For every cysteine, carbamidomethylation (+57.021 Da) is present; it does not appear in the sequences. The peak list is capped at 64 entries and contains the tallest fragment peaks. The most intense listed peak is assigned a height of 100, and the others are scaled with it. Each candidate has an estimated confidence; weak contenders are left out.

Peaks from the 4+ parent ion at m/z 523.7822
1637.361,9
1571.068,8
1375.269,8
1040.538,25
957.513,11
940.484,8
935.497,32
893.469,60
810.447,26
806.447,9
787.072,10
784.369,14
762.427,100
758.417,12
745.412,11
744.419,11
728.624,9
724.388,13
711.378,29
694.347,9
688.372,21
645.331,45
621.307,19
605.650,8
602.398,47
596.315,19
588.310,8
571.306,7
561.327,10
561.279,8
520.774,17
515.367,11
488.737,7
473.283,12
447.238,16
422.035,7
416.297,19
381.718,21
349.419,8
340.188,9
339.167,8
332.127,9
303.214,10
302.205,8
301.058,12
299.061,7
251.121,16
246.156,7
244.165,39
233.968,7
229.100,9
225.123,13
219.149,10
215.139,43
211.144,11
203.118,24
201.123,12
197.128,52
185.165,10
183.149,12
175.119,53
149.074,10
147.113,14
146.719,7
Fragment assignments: 175.119 y1 +R, 303.214 y2 +K, 416.297 y3 +L, 515.367 y4 +V, 602.398 y5 +S, 762.427 y6 +C, 381.718 y6^2+, 893.469 y7 +M, 447.238 y7^2+, 1040.538 y8 +F, 520.774 y8^2+, 711.378 b6, 744.419 y6-H2O, 225.123 b2-H2O, 339.167 b3-H2O, 596.315 b5-H2O, 694.347 b6-NH3, 806.447 b7-H2O, 935.497 b8-H2O, 215.139 a2, 183.149 PL-CO internal, 211.144 PL internal, 340.188 PLE internal
Leading candidate: ELNTRPLEVFMCSVLKR
Est. probability: 0.99
Precursor error: +1.3 ppm | Explained intensity: 51% | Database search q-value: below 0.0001 | Protein: small monomeric GTPase (sar1b, A0A8P4GLV9) | Position in protein: 167-183 | Taxon: Dicentrarchus labrax | Observed mass: 2091.100 Da | Residues the ladder does not order: E1-P6, L7-V9

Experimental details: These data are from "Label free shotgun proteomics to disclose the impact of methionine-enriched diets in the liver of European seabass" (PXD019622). Species of origin: Dicentrarchus labrax. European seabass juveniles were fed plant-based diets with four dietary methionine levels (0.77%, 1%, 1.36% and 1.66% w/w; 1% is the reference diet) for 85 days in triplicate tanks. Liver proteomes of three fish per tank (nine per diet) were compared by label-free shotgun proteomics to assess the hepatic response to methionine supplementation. Recorded for this sample: material: liver; time: 85 days of feeding. Proteins were proteolysed with trypsin. Instrument | Q Exactive.